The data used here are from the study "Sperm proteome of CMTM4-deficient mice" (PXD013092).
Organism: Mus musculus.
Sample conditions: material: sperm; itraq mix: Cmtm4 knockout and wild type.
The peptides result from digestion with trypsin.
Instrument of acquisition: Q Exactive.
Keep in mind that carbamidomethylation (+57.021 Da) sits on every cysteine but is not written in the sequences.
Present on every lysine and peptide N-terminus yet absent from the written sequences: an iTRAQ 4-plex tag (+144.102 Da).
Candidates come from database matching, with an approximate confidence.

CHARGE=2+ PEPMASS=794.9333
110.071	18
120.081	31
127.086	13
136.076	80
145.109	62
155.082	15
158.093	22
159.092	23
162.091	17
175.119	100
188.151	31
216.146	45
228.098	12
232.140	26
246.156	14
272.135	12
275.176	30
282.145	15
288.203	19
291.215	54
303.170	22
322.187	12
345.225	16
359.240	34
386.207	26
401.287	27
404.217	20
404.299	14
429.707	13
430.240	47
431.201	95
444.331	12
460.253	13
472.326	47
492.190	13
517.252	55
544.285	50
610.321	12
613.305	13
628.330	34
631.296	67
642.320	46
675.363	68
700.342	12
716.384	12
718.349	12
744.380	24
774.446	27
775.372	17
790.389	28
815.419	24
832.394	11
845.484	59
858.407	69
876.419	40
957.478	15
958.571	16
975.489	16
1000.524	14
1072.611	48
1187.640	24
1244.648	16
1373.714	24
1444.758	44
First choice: AWDNIAVALTTNR [99%]
Modified residues: only the fixed ones
Matched intensity: 35%
Bonds covered: 7 of 12
Source protein: Alsin (Als2, Q920R0)
Position in protein: 1311-1323
Order not fixed by the main ion series: V7-N12
Assigned peaks:
145.109 → tag ion
158.093 → y1-NH3
159.092 → imm. W
175.119 → y1
188.151 → a1
216.146 → b1
272.135 → y2-NH3
517.252 → b3
631.296 → b4
716.384 → a5
744.380 → b5
774.446 → y7
815.419 → b6
845.484 → y8
958.571 → y9
1072.611 → y10
1187.640 → y11
1373.714 → y12